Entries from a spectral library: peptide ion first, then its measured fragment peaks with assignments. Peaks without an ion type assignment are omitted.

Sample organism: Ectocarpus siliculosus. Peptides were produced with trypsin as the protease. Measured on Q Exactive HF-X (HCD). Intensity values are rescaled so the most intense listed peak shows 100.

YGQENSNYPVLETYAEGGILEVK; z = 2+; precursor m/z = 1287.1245
202.0826 (I=3) = internal-NS
246.1819 (I=9) = y2
258.1089 (I=4) = internal-QE
315.1308 (I=3) = internal-GQE
349.1520 (I=8) = b3
357.2159 (I=4) = y3-18
375.2242 (I=5) = y3
439.2557 (I=3) = internal-PVLE
478.1938 (I=6) = b4
488.3088 (I=11) = y4
575.2089 (I=4) = b5-17
592.2333 (I=6) = b5
658.4148 (I=5) = y6
661.2565 (I=4) = b6-18
662.2424 (I=5) = b6-17
679.2670 (I=5) = b6
715.4360 (I=20) = y7
776.2848 (I=10) = b7-17
793.3076 (I=8) = b7
844.4807 (I=11) = y8
915.5177 (I=13) = y9
938.3586 (I=5) = b8-18
939.3491 (I=20) = b8-17
956.3746 (I=20) = b8
1078.5796 (I=11) = y10
1152.5017 (I=4) = b10
1179.6292 (I=18) = y11
1308.6718 (I=17) = y12
1421.7583 (I=19) = y13
1520.8240 (I=5) = y14
1599.8590 (I=5) = y15-18
1617.8750 (I=100) = y15
1780.9485 (I=14) = y16
1982.0048 (I=6) = y18
Certainty: near certain, 99%

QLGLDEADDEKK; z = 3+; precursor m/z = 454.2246
101.0714 (I=19) = a1
102.0554 (I=36) = imm(E)
129.1025 (I=100) = y1-18
130.0865 (I=20) = y1-17
143.1180 (I=82) = internal-LG-28
147.1129 (I=42) = y1
171.1129 (I=33) = internal-LG
214.1550 (I=24) = a2
217.0822 (I=26) = internal-DE-28
224.1392 (I=9) = b2-18
225.1237 (I=24) = b2-17
240.1345 (I=13) = internal-EK-18
242.1497 (I=9) = b2
245.0768 (I=34) = internal-DE
258.1451 (I=8) = internal-EK
275.2081 (I=38) = y2
281.1598 (I=10) = b3-18
286.1395 (I=20) = internal-GLD
353.1747 (I=18) = y6^2
386.2401 (I=11) = y3-18
394.2448 (I=19) = b4-18
404.2487 (I=16) = y3
408.6907 (I=23) = y7-18^2
475.2095 (I=32) = y8^2
509.2721 (I=56) = b5-18
519.2776 (I=28) = y4
560.2596 (I=27) = y10^2
634.3044 (I=50) = y5
638.3148 (I=29) = b6-18
705.3427 (I=50) = y6
834.3824 (I=18) = y7
949.4081 (I=38) = y8
Certainty: near certain, 99%

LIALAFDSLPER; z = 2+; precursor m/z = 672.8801
120.0812 (I=30) = imm(F)
175.1186 (I=17) = y1
199.1806 (I=100) = a2
227.1755 (I=86) = b2
256.1658 (I=17) = internal-ALA
298.2127 (I=76) = b3
369.2499 (I=19) = internal-IALA
383.3025 (I=6) = a4
384.1891 (I=12) = y3-17
401.2153 (I=25) = y3
411.2964 (I=8) = b4
514.2963 (I=8) = y4
601.3292 (I=42) = y5
716.3566 (I=29) = y6
863.4257 (I=63) = y7
934.4625 (I=78) = y8
1047.5466 (I=25) = y9
1118.5829 (I=79) = y10
Certainty: near certain, 99%

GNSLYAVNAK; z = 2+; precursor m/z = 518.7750
72.0816 (I=24) = imm(V)
84.0815 (I=64) = imm(K-17)
86.0972 (I=100) = imm(L/I)
129.1027 (I=86) = y1-18
130.0869 (I=13) = y1-17
136.0760 (I=38) = imm(Y)
147.1131 (I=36) = y1
155.0455 (I=20) = b2-17
172.0719 (I=55) = b2
201.1235 (I=19) = y2-17
218.1505 (I=15) = y2
241.0938 (I=54) = b3-18
259.1042 (I=36) = b3
315.1668 (I=14) = y3-17
332.1934 (I=33) = y3
431.2624 (I=20) = y4
502.3004 (I=46) = y5
665.3630 (I=75) = y6
865.4834 (I=13) = y8
Certainty: near certain, 99%

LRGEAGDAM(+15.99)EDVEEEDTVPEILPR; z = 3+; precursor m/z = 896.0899
199.1079 (I=2) = internal-PE-28
217.0824 (I=2) = internal-DT
227.1029 (I=5) = internal-PE
229.1189 (I=2) = internal-VE
241.0820 (I=4) = internal-EE-18
245.0761 (I=2) = internal-ED
255.1449 (I=3) = y2-17
259.0924 (I=4) = internal-EE
270.1928 (I=2) = b2
272.1718 (I=12) = y2
340.1878 (I=4) = internal-PEI
362.7214 (I=13) = y6^2
385.2564 (I=11) = y3
388.1352 (I=2) = internal-EEE
392.1126 (I=2) = internal-M(+15.99)ED
456.2530 (I=5) = b4
459.2119 (I=3) = b9^2
498.3405 (I=8) = y4
527.2919 (I=5) = b5
581.2460 (I=12) = b11^2
627.3826 (I=4) = y5
630.7796 (I=4) = b12^2
695.3020 (I=4) = b13^2
699.3427 (I=10) = b7
724.4356 (I=100) = y6
759.8245 (I=4) = b14^2
770.3806 (I=8) = b8
823.5062 (I=11) = y7
824.3394 (I=3) = b15^2
881.8620 (I=3) = b16^2
917.4143 (I=7) = b9
923.3748 (I=5) = b17-18^2
924.5554 (I=12) = y8
932.3863 (I=4) = b17^2
1039.5798 (I=15) = y9
1046.4572 (I=5) = b10
1097.4872 (I=4) = b11-64
1150.6047 (I=2) = y10-18
1161.4863 (I=14) = b11
1168.6240 (I=10) = y10
1196.5558 (I=2) = b12-64
1260.5554 (I=13) = b12
1297.6637 (I=8) = y11
1389.5962 (I=8) = b13
1426.7058 (I=7) = y12
1518.6436 (I=5) = b14
1962.8274 (I=3) = b18
Certainty: near certain, 99%